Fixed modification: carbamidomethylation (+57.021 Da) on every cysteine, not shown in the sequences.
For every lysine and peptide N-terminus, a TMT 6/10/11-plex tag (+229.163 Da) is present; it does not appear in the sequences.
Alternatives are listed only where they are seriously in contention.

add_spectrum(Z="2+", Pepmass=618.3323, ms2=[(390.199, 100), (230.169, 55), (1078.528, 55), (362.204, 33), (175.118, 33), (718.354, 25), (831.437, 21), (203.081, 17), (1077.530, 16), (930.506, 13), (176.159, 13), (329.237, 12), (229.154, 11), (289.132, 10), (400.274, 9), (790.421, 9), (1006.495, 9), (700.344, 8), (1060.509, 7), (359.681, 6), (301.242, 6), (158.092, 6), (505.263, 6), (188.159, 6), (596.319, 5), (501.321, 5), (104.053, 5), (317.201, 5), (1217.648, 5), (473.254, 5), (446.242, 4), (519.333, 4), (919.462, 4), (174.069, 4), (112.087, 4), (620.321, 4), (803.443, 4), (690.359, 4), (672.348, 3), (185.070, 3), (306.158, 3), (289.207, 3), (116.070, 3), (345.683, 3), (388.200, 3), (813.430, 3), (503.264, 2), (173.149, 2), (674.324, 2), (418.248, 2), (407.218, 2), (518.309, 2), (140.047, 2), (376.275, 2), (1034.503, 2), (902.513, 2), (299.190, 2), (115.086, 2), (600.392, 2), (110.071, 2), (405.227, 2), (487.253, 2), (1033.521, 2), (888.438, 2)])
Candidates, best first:
1. SEGNTLVMR, 0.99
PTMs: only the fixed ones
Formula: C48[13C]4H91N14[15N]O17S
Calculated monoisotopic mass: 1234.6543 Da
Matched intensity: 38%
Bonds covered: 7 of 8
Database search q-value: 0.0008
Measured neutral mass: 1234.650 Da
Annotated peaks: 230.169 [intact tag]; 175.118 [y1]; 718.354 [b5]; 831.437 [b6]; 930.506 [b7]; 289.132 [y2-NH3]; 790.421 [y7]; 700.344 [b5-H2O]; 158.092 [y1-NH3]; 104.053 [M immonium]; 317.201 [b1]; 446.242 [b2]; 919.462 [y8]; 112.087 [R-NH3 immonium]; 803.443 [a6]; 690.359 [a5]; 306.158 [y2]; 289.207 [a1]; 388.200 [y3-NH3]; 813.430 [b6-H2O]; 503.264 [b3]; 418.248 [a2]; 518.309 [y4]; 902.513 [a7]; 405.227 [y3]

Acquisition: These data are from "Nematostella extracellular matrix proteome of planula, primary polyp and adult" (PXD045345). Sampled organism(s): Nematostella vectensis. Sample conditions: material: decellularized mesoglea (extracellular matrix). Protease for the digest: trypsin. Mass spectrometer used: Q Exactive.